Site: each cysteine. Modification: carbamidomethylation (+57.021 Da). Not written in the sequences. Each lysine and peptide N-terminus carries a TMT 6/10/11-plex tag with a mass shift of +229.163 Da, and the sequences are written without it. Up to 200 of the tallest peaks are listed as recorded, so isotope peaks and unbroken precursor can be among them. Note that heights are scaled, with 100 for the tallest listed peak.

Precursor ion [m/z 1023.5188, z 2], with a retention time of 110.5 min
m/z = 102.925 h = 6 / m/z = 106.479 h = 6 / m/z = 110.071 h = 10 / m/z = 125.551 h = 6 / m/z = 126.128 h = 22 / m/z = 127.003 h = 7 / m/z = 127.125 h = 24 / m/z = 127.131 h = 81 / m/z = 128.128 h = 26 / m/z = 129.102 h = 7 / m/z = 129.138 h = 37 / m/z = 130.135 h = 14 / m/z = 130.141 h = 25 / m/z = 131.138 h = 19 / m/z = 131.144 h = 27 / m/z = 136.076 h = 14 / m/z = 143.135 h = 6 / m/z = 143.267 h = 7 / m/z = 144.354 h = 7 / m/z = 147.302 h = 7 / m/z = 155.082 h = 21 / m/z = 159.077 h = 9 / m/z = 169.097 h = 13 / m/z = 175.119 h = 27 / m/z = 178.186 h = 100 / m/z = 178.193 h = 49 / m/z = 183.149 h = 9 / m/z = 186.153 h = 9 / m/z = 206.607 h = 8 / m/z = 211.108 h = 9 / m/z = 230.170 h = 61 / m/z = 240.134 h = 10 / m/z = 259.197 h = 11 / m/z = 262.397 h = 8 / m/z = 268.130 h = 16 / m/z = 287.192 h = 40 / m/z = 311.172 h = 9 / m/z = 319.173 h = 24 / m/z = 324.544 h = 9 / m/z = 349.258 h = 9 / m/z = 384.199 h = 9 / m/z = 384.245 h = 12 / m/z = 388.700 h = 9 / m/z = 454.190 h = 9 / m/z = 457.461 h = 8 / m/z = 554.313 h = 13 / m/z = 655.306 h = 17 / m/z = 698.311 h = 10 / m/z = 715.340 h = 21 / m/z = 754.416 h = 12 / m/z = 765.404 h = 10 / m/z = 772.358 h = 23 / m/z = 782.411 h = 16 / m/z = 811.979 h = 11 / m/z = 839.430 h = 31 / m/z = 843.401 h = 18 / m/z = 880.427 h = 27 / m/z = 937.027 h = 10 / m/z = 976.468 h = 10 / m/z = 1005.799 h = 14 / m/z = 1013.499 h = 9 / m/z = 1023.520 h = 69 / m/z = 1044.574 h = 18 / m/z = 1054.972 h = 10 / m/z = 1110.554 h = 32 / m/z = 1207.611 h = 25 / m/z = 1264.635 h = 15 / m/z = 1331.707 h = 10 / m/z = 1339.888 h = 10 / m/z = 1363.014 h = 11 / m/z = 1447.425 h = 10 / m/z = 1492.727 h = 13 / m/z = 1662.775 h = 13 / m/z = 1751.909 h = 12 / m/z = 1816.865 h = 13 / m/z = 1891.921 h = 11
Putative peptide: GPP[Oxidation]GPMGPPGLAGPP[Oxidation]GESGR
Probability correct: 70%
Precursor neutral mass: 2045.023 Da
Fragment assignments: reporter ion 126.128; reporter ion 127.125; reporter ion 127.131; reporter ion 128.128; reporter ion 129.138; reporter ion 130.135; reporter ion 130.141; reporter ion 131.138; reporter ion 131.144; y1 175.119; whole tag 230.170; a1 259.197; internal-PP[Oxidation]G 268.130; b1 287.192; y3 319.173; b2 384.245; b4 554.313; y7-NH3 698.311; y7 715.340; a6 754.416; y8 772.358; b6 782.411; b7 839.430; y9 843.401; y19++ 880.427; y11 1013.499; precursor++ 1023.520; y12 1110.554; y13 1207.611; y14 1264.635; b13 1331.707; y16 1492.727; y18 1662.775

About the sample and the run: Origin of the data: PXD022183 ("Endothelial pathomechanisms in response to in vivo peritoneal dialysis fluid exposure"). Species: Homo sapiens. The digest was prepared with trypsin. Measured on Q Exactive (HCD).